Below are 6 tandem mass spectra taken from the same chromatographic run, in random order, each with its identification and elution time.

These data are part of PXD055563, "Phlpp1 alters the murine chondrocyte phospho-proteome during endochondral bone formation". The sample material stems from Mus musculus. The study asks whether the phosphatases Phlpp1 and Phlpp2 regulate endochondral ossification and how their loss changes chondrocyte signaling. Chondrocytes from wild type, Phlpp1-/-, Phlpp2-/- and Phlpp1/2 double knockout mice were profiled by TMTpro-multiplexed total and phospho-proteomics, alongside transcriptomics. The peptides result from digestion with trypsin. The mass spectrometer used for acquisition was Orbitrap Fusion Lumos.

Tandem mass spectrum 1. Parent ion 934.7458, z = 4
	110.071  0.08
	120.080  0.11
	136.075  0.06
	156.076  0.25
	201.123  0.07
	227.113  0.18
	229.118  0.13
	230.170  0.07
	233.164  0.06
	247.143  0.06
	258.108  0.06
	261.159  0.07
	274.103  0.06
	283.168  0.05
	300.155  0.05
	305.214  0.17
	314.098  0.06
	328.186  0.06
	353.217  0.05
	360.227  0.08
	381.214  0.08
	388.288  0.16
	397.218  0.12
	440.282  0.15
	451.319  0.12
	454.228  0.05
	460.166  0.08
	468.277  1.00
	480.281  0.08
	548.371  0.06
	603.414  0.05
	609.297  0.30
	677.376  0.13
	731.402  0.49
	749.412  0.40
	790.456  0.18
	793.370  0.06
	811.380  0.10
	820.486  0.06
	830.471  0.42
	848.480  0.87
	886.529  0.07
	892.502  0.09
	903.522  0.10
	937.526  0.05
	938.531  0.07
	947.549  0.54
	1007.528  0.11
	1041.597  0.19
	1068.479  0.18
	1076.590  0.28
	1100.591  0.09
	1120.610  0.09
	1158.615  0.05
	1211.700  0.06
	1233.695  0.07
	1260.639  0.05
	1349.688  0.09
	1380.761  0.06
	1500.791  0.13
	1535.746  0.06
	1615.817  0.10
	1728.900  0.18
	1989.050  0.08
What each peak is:
156.076 y1 +H
227.113 y2 +A
397.218 y4 +GI
609.297 y6 +PD
1041.597 y7 +K[+304.2071]
1211.700 y9 +AV
1500.791 y12 +SSD
1615.817 y13 +D
1728.900 y14 +I
1989.050 y16 +FL
1158.615 y19(2+) +DIV
468.277 b1 +[+304.2071]-Y
749.412 b4 +PPS
848.480 b5 +V
947.549 b6 +V
1076.590 b7 +E
1349.688 b10 +SDA
1535.746 b12 +AD
731.402 b4-18
830.471 b5-18
1260.639 b9-18
440.282 a1
820.486 a5
201.123 int VE-28
229.118 int VE
233.164 int FL-28
247.143 int VF
258.108 int DAA
261.159 int FL
274.103 int SDA
300.155 int ADI
328.186 int VVE
360.227 int IVF
381.214 int PPSV
454.228 int PDGIA
480.281 int PPSVV
603.414 int AVK[+304.2071]
110.071 immonium H
120.080 immonium F
136.075 immonium Y
305.214 cleaved tag
Proposed sequence: [+304.2071]-YPPSVVESDAADIVFLIDSSDAVK[+304.2071]PDGIAH
Chance of being right: 99%
Alternative assignments: none close
RT: 128.8 min

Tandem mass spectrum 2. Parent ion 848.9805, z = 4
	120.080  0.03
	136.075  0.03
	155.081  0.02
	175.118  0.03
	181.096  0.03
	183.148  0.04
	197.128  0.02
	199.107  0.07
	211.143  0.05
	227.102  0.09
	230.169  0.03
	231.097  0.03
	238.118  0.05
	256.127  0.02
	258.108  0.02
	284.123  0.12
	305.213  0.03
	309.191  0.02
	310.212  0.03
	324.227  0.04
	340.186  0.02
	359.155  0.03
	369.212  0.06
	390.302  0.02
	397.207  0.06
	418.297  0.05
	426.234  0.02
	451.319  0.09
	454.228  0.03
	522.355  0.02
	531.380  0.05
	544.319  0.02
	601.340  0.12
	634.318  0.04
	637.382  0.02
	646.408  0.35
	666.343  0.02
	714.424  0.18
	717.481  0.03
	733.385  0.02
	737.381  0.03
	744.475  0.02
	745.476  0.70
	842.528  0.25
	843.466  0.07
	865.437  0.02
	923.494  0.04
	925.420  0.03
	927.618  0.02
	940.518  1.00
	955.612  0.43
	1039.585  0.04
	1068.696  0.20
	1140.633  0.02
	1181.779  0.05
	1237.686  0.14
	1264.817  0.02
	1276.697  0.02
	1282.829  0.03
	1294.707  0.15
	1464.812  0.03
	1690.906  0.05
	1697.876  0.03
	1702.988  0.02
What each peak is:
175.118 y1 +R
544.319 y5
601.340 y6 +G
714.424 y7 +L
843.466 y8 +E
940.518 y9 +P
1039.585 y10 +V
1140.633 y11 +T
1237.686 y12 +P
1294.707 y13 +G
1464.812 y15 +GL
1690.906 y17 +PE
418.297 b1 +[+304.2071]-L
531.380 b2 +L
646.408 b3 +D
745.476 b4 +V
842.528 b5 +P
955.612 b6 +I
1068.696 b7 +L
1181.779 b8 +L
1282.829 b9 +T
1702.988 b12 +EQY
923.494 y9-17
1276.697 y13-18
1264.817 b9-18
390.302 a1
717.481 a4
927.618 a6
155.081 int GP
181.096 int PT-18
183.148 int PI-28
197.128 int VP
199.107 int PT
211.143 int PI
227.102 int PE
231.097 int TE
238.118 int GPT-18
256.127 int GPT
258.108 int EQ
284.123 int PEG
310.212 int VPI
324.227 int PIL
340.186 int PEL
359.155 int TEQ
369.212 int LGPT
397.207 int PEGL
454.228 int PEGLG
136.075 immonium Y
305.213 cleaved tag
Proposed sequence: [+304.2071]-LLDVPILLTEQYPEGLGPTVPELGAQGIR
Chance of being right: 99%
Alternative assignments: none close
RT: 130.6 min

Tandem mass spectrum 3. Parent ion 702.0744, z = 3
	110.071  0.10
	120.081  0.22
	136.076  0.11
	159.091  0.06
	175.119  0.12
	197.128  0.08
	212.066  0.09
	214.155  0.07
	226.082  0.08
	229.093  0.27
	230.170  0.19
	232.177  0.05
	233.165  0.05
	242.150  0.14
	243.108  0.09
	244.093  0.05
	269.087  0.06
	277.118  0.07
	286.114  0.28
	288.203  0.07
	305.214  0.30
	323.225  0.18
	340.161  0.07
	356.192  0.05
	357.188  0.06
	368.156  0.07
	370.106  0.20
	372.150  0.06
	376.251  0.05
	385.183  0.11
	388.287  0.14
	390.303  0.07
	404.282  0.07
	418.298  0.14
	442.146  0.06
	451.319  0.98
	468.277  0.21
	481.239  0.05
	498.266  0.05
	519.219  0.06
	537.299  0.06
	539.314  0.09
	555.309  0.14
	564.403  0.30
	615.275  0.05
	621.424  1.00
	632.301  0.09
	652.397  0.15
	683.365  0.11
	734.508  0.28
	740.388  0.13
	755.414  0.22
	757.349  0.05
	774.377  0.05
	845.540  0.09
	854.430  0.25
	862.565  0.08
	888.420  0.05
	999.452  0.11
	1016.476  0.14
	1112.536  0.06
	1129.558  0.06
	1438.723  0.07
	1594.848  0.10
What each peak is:
451.319 y1 +K[+304.2071]
564.403 y2 +L
621.424 y3 +G
734.508 y4 +I
862.565 y5 +Q
229.093 b2 +NN
286.114 b3 +G
385.183 b4 +V
498.266 b5 +L
774.377 b7 +FE
888.420 b8 +N
1016.476 b9 +Q
1129.558 b10 +L
845.540 y5-17
212.066 b2-17
269.087 b3-17
368.156 b4-17
481.239 b5-17
757.349 b7-17
999.452 b9-17
1112.536 b10-17
357.188 a4
214.155 int QL-28
226.082 int EN-18
242.150 int QL
243.108 int NQ
244.093 int EN
277.118 int FE
356.192 int NQL
372.150 int ENQ
519.219 int FENQ
120.081 immonium F
305.214 cleaved tag
Proposed sequence: NNGVLFENQLLQIGLK[+304.2071]
Chance of being right: 99%
Alternative assignments: none close
RT: 115.1 min

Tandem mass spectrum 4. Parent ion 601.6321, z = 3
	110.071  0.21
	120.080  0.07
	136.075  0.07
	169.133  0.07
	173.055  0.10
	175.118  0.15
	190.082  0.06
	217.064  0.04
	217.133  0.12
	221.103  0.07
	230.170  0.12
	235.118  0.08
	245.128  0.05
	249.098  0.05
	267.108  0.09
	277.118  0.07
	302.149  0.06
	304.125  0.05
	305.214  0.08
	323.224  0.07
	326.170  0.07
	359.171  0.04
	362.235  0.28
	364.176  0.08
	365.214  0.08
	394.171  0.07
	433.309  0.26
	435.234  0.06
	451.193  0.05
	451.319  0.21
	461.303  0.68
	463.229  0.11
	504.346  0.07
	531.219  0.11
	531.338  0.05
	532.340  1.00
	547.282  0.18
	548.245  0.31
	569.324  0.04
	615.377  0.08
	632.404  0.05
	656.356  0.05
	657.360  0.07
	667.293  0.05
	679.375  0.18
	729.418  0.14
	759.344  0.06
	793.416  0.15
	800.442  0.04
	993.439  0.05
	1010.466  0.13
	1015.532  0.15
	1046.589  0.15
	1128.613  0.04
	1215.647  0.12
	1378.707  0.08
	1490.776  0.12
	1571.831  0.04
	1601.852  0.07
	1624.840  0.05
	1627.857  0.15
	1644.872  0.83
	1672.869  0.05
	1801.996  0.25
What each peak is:
190.082 y2 +GN
304.125 y4 +GG
451.193 y5 +F
548.245 y6 +P
1010.466 y10
362.235 b1 +[+304.2071]-G
461.303 b2 +V
532.340 b3 +A
679.375 b4 +M[+15.9949]
793.416 b5 +N
173.055 y2-17
531.219 y6-17
993.439 y10-17
615.377 b4-64
729.418 b5-64
433.309 a2
504.346 a3
217.133 int PF-28
235.118 int HP
245.128 int PF
249.098 int EH-18
267.108 int EH
302.149 int PFG
326.170 int PVE
359.171 int PFGG
463.229 int PVEH
110.071 immonium H
120.080 immonium F
305.214 cleaved tag
Proposed sequence: [+304.2071]-GVAM[+15.9949]NPVEHPFGGGN
Chance of being right: 99%
Alternative assignments: none close
RT: 63.0 min

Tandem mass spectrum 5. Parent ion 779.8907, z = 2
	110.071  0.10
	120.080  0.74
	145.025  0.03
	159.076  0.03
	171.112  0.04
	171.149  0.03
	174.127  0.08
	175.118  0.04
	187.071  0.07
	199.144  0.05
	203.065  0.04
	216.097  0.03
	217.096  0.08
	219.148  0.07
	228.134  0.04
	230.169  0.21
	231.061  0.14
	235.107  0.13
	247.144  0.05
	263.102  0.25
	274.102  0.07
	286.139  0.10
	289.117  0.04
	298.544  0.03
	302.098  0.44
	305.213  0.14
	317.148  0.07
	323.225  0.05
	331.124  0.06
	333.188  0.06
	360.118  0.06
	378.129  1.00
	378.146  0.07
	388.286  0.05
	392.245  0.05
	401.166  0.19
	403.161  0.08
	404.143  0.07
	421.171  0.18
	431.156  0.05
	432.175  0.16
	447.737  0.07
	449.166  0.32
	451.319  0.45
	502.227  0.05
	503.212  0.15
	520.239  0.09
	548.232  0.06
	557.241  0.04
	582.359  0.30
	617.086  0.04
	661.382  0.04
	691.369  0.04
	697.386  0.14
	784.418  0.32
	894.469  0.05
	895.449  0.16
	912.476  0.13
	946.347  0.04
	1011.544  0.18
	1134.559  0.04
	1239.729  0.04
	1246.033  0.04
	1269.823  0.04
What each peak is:
451.319 y1 +K[+304.2071]
582.359 y2 +M
697.386 y3 +D
784.418 y4 +S
912.476 y5 +Q
1011.544 y6 +V
263.102 b2 +FD
378.129 b3 +D
449.166 b4 +A
548.232 b5 +V
894.469 y5-18
895.449 y5-17
447.737 y5-18(2+)
360.118 b3-18
431.156 b4-18
235.107 a2
421.171 a4
520.239 a5
159.076 int DA-28
171.112 int AV
171.149 int VV-28
187.071 int DA
199.144 int VV
203.065 int SD
216.097 int QS
228.134 int VQ
231.061 int DD
286.139 int DAV
302.098 int DDA
331.124 int QSD
401.166 int DDAV
120.080 immonium F
305.213 cleaved tag
Proposed sequence: FDDAVVQSDMK[+304.2071]
Chance of being right: 99%
Alternative assignments: none close
RT: 64.2 min

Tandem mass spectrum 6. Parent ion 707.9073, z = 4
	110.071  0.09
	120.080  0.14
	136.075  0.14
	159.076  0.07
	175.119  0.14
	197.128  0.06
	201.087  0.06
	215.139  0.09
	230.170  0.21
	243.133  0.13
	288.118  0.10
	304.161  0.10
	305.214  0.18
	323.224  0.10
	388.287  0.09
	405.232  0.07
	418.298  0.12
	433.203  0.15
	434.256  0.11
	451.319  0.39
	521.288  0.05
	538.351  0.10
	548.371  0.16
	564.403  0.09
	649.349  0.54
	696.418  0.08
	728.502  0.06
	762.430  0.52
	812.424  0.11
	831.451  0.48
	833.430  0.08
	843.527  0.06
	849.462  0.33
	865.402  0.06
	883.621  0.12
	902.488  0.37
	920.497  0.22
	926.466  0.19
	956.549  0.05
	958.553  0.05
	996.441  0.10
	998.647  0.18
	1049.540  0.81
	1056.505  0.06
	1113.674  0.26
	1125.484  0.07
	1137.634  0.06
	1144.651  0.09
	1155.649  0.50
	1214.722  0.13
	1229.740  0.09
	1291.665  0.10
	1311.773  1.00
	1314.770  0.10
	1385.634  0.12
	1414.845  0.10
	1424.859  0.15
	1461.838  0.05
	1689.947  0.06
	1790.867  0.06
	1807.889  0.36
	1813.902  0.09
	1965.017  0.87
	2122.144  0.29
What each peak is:
451.319 y1 +K[+304.2071]
883.621 y2 +K[+304.2071]
998.647 y3 +D
1113.674 y4 +N[+0.9840]
1214.722 y5 +T
1311.773 y6 +P
1424.859 y7 +L
434.256 b1 +[+304.2071]-E
521.288 b2 +S
649.349 b3 +Q
762.430 b4 +I
849.462 b5 +S
920.497 b6 +A
1049.540 b7 +E
1291.665 b9 +IE
831.451 b5-18
902.488 b6-18
159.076 int SA
201.087 int AE
215.139 int EI-28
243.133 int EI
288.118 int SAE
305.214 cleaved tag
Proposed sequence: [+304.2071]-ESQISAEIELLPTN[+0.9840]DK[+304.2071]K[+304.2071]
Chance of being right: 99%
Alternative assignments: none close
RT: 95.8 min